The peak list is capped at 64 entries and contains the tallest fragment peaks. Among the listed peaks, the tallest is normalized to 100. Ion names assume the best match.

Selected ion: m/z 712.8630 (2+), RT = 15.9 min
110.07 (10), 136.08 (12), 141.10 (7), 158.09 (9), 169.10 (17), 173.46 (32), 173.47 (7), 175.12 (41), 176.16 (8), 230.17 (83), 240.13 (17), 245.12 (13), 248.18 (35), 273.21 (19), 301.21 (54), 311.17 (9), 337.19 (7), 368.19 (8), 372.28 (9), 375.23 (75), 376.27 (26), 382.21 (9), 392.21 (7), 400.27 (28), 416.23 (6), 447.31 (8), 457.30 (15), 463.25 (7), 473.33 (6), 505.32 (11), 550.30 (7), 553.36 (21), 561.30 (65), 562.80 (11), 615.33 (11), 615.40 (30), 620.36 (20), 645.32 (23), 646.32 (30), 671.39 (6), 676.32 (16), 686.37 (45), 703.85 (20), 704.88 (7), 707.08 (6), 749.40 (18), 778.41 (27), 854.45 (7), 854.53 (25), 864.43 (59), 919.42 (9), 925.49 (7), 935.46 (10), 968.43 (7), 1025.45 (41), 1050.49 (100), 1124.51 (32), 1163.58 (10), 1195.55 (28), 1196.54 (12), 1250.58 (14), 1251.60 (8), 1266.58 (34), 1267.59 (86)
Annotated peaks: 1050.49: b8 | 230.17: intact tag | 375.23: y3 | 561.30: y5 | 864.43: b6 | 301.21: b1 | 1025.45: y9 | 175.12: y1 | 1124.51: y10 | 400.27: b2 | 703.85: prec-H2O++ | 620.36: b4 | 273.21: a1 | 749.40: b5 | 676.32: y6 | 457.30: b3 | 245.12: y2-NH3 | 136.08: immonium Y | 1163.58: b9 | 935.46: b7 | 158.09: y1-NH3 | 372.28: a2 | 968.43: y8
Leading candidate: (tmt)-AVGYEDADLSR
Estimated confidence: near certain, 99%
Alternative assignments: -
PTMs: a TMT 6/10/11-plex tag on the N-terminus
Calculated monoisotopic mass: 1423.7146 Da
Intensity explained: 52%
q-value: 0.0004
Taxon: Chaetomium thermophilum

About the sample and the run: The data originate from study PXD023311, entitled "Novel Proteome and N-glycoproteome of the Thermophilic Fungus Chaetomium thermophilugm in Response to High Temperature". The sample comes from Thermochaetoides thermophila. Recorded for this sample: strain: CGMCC 3.17990; material: mycelium; medium: CCM medium; time: 3 days growth; temperature: 30, 50 and 55 °C mixed in one TMT set; fraction: 2. The digesting enzyme was trypsin. Precursors were fragmented using HCD; instrument: Q Exactive Plus.